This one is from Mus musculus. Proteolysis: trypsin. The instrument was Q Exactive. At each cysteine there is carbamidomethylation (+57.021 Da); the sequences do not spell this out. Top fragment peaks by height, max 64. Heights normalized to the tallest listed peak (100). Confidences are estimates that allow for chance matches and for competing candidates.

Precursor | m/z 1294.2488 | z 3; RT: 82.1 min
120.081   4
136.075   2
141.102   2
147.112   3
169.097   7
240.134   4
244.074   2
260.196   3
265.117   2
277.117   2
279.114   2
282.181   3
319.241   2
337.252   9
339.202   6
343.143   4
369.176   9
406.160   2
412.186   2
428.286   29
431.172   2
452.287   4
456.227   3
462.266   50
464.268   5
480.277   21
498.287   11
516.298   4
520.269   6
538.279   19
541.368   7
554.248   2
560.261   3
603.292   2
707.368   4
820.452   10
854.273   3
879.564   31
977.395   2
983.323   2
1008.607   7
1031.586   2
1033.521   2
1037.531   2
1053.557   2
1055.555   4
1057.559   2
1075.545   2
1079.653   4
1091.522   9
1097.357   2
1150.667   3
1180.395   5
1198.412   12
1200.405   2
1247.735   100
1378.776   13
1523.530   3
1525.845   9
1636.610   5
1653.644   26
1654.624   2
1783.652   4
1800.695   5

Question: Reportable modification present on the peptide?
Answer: None to report.

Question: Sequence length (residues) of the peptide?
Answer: A total of 32 residues.

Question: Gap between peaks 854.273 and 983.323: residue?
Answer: The spacing comes out at 129.050. That corresponds to glutamate (E), residue mass 129.043.

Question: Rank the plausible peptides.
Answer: FEECCQENTPMNIFMCTYFMPAAEPLQLPAIK
Estimated probability: 99%
Close rivals: none

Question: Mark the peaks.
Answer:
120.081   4 [Imm-F]
136.075   2 [Imm-Y]
141.102   2 [int(PA-CO)]
147.112   3 [y1]
169.097   7 [int(PA)]
240.134   4 [int(PAA)]
244.074   2 [?]
260.196   3 [y2]
265.117   2 [int(TY)]
277.117   2 [b2]
279.114   2 [int(FM)]
282.181   3 [int(LPA)]
319.241   2 [?]
337.252   9 [?]
339.202   6 [int(PLQ)]
343.143   4 [int(PMN)]
369.176   9 [int(PAAE)]
406.160   2 [b3]
412.186   2 [int(TYF)]
428.286   29 [y4]
431.172   2 [?]
452.287   4 [int(PLQL)]
456.227   3 [int(PMNI)]
462.266   50 [?]
464.268   5 [?]
480.277   21 [?]
498.287   11 [?]
516.298   4 [?]
520.269   6 [?]
538.279   19 [?]
541.368   7 [y5]
554.248   2 [?]
560.261   3 [?]
603.292   2 [int(PMNIF)]
707.368   4 [?]
820.452   10 [?]
854.273   3 [b6]
879.564   31 [y8]
977.395   2 [?]
983.323   2 [b7]
1008.607   7 [y9]
1031.586   2 [?]
1033.521   2 [?]
1037.531   2 [?]
1053.557   2 [?]
1055.555   4 [?]
1057.559   2 [?]
1075.545   2 [?]
1079.653   4 [y10]
1091.522   9 [?]
1097.357   2 [b8]
1150.667   3 [y11]
1180.395   5 [b9-H2O]
1198.412   12 [b9]
1200.405   2 [?]
1247.735   100 [y12]
1378.776   13 [y13]
1523.530   3 [b12-NH3]
1525.845   9 [y14]
1636.610   5 [b13-NH3]
1653.644   26 [b13]
1654.624   2 [?]
1783.652   4 [b14-NH3]
1800.695   5 [b14]

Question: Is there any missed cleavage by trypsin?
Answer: It has none.